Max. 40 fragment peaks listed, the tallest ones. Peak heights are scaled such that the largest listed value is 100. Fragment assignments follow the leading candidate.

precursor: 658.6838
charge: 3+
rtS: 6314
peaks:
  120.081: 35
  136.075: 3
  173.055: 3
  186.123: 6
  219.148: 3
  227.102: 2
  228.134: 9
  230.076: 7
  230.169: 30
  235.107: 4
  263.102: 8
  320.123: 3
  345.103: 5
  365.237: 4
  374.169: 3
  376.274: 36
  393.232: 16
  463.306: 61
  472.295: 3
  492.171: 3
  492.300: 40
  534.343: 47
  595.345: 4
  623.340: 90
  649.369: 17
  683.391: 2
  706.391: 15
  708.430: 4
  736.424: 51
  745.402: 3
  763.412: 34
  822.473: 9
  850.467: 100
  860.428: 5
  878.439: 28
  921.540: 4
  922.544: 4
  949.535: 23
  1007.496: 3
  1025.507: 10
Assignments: b5 (850.467); b3 (623.340); y2 (463.306); b4 (736.424); y3 (534.343); b2 (492.300); y1 (376.274); Imm-F (120.081); y6 (763.412); cleaved tag (230.169); y7 (878.439); b6 (949.535); y4 (649.369); b1 (393.232); y5 (706.391); y8 (1025.507); int(IN) (228.134); a5 (822.473); int(FD) (263.102); int(DGG) (230.076); int(DGGD) (345.103); y7-H2O (860.428); a4 (708.430); a3 (595.345); a6 isotope (922.544); a1 (365.237); a6 (921.540); int(FD-CO) (235.107); int(DG) (173.055); y6-H2O (745.402); int(FDG) (320.123); Imm-Y (136.075); y8-H2O (1007.496)
Interpretation: (tmt)-YVMINVFDGGDASK(tmt)
Confidence in the match: very strong, 99%
Other contenders: none found
Formula: C83[13C]8H142N18[15N]2O26S | Matched intensity: 97% | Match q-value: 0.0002

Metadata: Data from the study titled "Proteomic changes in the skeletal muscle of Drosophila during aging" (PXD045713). Sample: Drosophila melanogaster. Conditions of this sample: run type: fraction series; strain: w1118; material: thorax (skeletal muscle), male; mixed conditions: age 1 week and 8 weeks; fraction: 5. Proteins were digested with trypsin. The mass spectrometer used was Orbitrap Fusion, with HCD as the fragmentation method.